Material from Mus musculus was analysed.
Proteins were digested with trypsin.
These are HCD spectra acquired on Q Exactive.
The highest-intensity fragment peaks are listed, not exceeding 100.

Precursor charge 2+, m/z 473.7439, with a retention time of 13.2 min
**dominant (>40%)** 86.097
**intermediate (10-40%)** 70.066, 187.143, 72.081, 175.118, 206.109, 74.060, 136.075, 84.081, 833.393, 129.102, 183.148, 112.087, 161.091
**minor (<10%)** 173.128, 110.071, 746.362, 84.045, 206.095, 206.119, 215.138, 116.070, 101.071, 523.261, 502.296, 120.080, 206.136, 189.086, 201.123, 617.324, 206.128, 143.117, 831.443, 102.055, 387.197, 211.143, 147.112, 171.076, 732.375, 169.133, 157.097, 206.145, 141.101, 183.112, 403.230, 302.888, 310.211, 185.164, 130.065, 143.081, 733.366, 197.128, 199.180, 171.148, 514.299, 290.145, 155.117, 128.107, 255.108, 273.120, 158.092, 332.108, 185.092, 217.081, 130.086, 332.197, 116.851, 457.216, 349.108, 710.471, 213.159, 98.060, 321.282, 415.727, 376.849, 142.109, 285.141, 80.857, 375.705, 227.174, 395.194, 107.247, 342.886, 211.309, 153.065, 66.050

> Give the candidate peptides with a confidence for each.
LSEN(+0.98)VIDR [very strong]

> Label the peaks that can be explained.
[(72.081, "immonium V"), (84.045, "immonium E-H2O"), (86.097, "immonium L/I"), (102.055, "immonium E"), (112.087, "immonium R-NH3"), (158.092, "y1-NH3"), (173.128, "a2"), (175.118, "y1"), (183.112, "b2-H2O"), (201.123, "b2"), (273.120, "y2-NH3"), (290.145, "y2"), (332.108, "int SEN(+0.98)"), (403.230, "y3"), (502.296, "y4"), (617.324, "y5"), (746.362, "y6"), (833.393, "y7")]

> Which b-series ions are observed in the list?
b2.